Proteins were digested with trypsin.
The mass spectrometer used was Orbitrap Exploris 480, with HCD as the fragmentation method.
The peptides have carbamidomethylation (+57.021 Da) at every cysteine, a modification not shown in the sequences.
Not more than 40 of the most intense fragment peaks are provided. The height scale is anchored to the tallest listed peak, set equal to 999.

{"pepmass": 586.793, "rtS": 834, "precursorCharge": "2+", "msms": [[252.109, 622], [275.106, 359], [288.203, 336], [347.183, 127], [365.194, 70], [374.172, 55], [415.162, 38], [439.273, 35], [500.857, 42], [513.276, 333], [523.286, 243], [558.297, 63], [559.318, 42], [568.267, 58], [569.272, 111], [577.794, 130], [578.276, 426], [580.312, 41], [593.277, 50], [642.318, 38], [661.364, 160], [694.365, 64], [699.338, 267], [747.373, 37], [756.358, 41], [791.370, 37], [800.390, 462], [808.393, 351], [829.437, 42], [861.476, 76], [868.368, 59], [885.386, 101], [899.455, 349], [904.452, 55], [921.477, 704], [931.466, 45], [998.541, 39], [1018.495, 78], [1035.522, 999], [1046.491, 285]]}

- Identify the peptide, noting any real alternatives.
  HNLNNYELR (0.99)

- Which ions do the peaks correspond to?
  1035.522: y8 | 921.477: y7 | 252.109: b2 | 578.276: prec-NH3 2+ | 808.393: y6 | 288.203: y2 | 577.794: prec-H2O 2+ | 347.183: b3-H2O | 885.386: b7 | 1018.495: y8-NH3 | 365.194: b3 | 868.368: b7-NH3 | 904.452: y7-NH3 | 593.277: b5 | 580.312: y4 | 791.370: y6-NH3

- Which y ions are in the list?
  y2, y4, y6, y7 and y8.

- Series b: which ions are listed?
  b2, b3, b5 and b7.

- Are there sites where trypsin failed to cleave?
  Missed sites: 0.

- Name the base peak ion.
  m/z: 1035.522 | Ion: y8 | Description: the last 8 residues (NLNNYELR), charge 1+